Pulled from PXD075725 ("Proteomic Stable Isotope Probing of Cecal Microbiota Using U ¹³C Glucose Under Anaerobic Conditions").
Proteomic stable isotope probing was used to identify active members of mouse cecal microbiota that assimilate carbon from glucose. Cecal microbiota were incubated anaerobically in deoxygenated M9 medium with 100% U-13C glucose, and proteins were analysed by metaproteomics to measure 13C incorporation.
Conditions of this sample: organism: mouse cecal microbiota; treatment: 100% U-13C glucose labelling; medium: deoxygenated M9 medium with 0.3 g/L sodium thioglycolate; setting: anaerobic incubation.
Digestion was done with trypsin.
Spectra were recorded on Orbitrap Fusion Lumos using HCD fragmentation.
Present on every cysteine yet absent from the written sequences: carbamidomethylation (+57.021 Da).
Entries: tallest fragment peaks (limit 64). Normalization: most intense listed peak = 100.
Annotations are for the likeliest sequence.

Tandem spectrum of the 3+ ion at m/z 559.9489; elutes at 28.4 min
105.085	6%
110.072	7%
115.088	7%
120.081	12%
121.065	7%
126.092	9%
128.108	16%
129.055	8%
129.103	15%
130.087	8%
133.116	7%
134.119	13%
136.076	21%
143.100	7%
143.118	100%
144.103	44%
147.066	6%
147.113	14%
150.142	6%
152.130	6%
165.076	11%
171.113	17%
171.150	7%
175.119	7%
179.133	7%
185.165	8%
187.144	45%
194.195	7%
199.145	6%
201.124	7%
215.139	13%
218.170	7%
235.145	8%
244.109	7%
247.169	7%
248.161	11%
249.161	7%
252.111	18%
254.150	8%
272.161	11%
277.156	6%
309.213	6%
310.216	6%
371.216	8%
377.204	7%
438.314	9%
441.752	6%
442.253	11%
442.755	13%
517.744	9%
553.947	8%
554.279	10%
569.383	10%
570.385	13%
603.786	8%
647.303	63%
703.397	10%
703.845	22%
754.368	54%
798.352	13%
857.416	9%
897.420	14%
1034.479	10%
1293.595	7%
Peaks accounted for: {"147.11": "y1", "377.20": "y3", "798.35": "y6", "897.42": "y7", "1034.48": "y8", "517.74": "y8^2", "603.79": "y10^2", "1293.60": "y11", "647.30": "y11^2", "703.85": "y12^2", "754.37": "y13^2", "171.11": "b2", "272.16": "b3", "129.10": "y1-18", "130.09": "y1-17", "254.15": "b3-18", "143.12": "a2", "553.95": "parent-18^3", "554.28": "parent-17^3", "187.14": "internal IT-28", "201.12": "internal IS", "215.14": "internal IT", "110.07": "imm H", "136.08": "imm Y"}
Interpretation: GITISTAHVEYETEK
Confidence: high
Modifications: none
Theoretical neutral mass: 1676.8257 Da
Mass error: -0.5 ppm
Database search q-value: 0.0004
Precursor neutral mass: 1676.825 Da
Stretches of unproven order: G1-I2, T6-A7, E10-E12, T13-E14